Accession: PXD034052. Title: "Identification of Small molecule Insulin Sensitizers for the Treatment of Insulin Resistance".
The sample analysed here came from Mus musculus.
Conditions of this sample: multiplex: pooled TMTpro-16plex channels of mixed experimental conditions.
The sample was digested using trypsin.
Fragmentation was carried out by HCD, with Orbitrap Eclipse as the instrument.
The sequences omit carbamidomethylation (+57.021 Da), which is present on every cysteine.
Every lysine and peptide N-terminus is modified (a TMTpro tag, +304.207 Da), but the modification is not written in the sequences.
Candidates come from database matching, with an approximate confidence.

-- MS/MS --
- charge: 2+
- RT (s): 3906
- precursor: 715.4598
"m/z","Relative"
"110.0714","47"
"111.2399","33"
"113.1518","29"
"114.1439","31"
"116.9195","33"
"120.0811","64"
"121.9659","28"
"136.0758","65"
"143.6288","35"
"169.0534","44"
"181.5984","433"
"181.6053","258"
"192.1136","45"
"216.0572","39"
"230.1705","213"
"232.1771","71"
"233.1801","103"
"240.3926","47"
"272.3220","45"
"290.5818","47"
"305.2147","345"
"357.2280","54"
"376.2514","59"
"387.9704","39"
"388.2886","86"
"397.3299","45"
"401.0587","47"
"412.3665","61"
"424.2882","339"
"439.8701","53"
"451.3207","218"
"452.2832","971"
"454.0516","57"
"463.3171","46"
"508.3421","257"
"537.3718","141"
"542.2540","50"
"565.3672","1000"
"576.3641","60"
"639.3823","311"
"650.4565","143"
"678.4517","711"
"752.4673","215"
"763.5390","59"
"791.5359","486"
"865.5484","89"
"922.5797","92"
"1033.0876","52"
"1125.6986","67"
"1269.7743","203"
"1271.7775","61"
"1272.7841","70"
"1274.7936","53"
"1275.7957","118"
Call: FLIIMGK (near certain)
PTMs: only the fixed ones
Calculated monoisotopic mass: 1428.9024 Da
Error: +1.9 ppm
Explained intensity: 65%
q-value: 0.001
Taxon: Mus musculus
Neutral mass: 1428.905 Da
Assignments:
mz,ion
120.0811,imm(F)
305.2147,whole tag
424.2882,a1
451.3207,y1
452.2832,b1
508.3421,y2
537.3718,a2
565.3672,b2
639.3823,y3
650.4565,a3
678.4517,b3
752.4673,y4
763.5390,a4
791.5359,b4
865.5484,y5
922.5797,b5